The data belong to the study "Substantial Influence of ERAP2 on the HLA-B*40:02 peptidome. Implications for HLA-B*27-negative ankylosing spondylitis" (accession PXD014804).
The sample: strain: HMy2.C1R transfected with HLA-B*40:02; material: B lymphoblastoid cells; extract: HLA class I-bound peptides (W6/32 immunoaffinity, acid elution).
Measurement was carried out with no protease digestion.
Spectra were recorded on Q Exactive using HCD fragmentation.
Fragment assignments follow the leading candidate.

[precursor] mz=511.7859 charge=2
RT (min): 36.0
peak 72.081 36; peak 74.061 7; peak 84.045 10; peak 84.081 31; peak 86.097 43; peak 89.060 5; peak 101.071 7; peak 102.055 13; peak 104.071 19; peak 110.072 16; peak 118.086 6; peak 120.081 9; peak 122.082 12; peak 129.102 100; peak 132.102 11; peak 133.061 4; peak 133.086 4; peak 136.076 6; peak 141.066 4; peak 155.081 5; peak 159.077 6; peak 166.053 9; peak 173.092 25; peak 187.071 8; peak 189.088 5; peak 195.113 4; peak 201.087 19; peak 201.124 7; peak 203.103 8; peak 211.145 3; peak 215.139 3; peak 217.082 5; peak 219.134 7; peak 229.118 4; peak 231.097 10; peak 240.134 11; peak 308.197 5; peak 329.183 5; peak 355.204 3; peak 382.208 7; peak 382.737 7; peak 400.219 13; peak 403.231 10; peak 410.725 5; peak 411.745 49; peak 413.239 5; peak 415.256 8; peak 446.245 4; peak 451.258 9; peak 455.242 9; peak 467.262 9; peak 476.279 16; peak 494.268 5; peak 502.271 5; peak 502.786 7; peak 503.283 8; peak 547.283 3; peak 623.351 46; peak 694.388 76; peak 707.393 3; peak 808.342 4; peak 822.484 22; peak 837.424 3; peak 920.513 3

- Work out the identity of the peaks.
  132.102 is y(1) +I | 219.134 is y(2) +S | 476.279 is y(4) +TR | 623.351 is y(5) +F | 694.388 is y(6) +A | 822.484 is y(7) +K | 411.745 is y(7)^2+ | 201.087 is b(2) +AE | 329.183 is b(3) +K | 400.219 is b(4) +A | 547.283 is b(5) +F | 201.124 is y(2)-H2O | 403.231 is y(7)-NH3^2+ | 467.262 is y(8)-H2O^2+ | 382.208 is b(4)-H2O | 173.092 is a(2) | 74.061 is Imm-T | 84.045 is Imm-E-H2O | 84.081 is Imm-K-NH3 | 86.097 is Imm-L/I | 102.055 is Imm-E | 120.081 is Imm-F

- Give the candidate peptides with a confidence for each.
    AEKAFTRSI	0.99

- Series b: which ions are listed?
  b2, b3, b4 and b5.

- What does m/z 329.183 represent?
  For m/z 329.183, the assignment is b(3): the first 3 residues (AEK), charge 1+.

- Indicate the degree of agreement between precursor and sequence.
  Since the calculated m/z is 511.7851, the error works out to +1.6 ppm.